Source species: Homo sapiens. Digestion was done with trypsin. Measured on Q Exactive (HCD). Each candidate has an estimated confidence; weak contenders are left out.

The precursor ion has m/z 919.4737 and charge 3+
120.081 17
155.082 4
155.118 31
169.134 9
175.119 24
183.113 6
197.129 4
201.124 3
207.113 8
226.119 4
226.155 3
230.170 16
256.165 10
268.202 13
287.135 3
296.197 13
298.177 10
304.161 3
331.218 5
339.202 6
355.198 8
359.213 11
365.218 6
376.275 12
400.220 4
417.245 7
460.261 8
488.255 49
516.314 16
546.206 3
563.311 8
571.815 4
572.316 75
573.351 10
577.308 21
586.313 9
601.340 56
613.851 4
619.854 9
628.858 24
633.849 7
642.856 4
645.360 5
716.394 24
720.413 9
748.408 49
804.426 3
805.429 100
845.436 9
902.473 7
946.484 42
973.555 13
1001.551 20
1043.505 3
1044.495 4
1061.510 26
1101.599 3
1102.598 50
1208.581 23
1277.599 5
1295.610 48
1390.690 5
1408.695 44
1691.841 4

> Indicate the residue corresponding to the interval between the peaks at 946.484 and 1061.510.
gap=115.026; residue=aspartate (D); residue mass=115.027

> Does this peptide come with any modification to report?
Yes, it has a TMT 6/10/11-plex tag on the N-terminus and oxidation on M8.

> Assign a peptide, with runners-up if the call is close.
{"[TMT6plex]-EEIFGPVM[Oxidation]SILSFDTEAEVLER": "90%"}

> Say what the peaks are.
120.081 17 imm F
155.082 4 int(GP)
155.118 31 unassigned
169.134 9 int(PV-CO)
175.119 24 y1
183.113 6 int(SI-H2O)
197.129 4 int(PV)
201.124 3 int(SI)
207.113 8 unassigned
226.119 4 unassigned
226.155 3 unassigned
230.170 16 intact tag
256.165 10 unassigned
268.202 13 unassigned
287.135 3 y2-NH3
296.197 13 unassigned
298.177 10 unassigned
304.161 3 y2
331.218 5 a1
339.202 6 unassigned
355.198 8 unassigned
359.213 11 b1
365.218 6 unassigned
376.275 12 unassigned
400.220 4 y3-NH3
417.245 7 y3
460.261 8 a2
488.255 49 b2
516.314 16 y4
546.206 3 unassigned
563.311 8 unassigned
571.815 4 unassigned
572.316 75 unassigned
573.351 10 unassigned
577.308 21 unassigned
586.313 9 unassigned
601.340 56 b3
613.851 4 unassigned
619.854 9 unassigned
628.858 24 unassigned
633.849 7 unassigned
642.856 4 unassigned
645.360 5 y5
716.394 24 y6
720.413 9 a4
748.408 49 b4
804.426 3 unassigned
805.429 100 b5
845.436 9 y7
902.473 7 unassigned
946.484 42 y8
973.555 13 a7
1001.551 20 b7
1043.505 3 y9-H2O
1044.495 4 unassigned
1061.510 26 y9
1101.599 3 unassigned
1102.598 50 unassigned
1208.581 23 y10
1277.599 5 y11-H2O
1295.610 48 y11
1390.690 5 y12-H2O
1408.695 44 y12
1691.841 4 y15-CH4SO

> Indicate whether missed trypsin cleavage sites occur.
None were missed.

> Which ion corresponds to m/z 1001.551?
The signal at m/z 1001.551 is annotated b7: the first 7 residues (EEIFGPV), charge 1+.

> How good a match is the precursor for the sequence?
Theoretical m/z = 919.4682, thus error = +5.9 ppm.

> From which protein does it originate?
4-trimethylaminobutyraldehyde dehydrogenase (ALDH9A1, P49189), residues 390 to 411.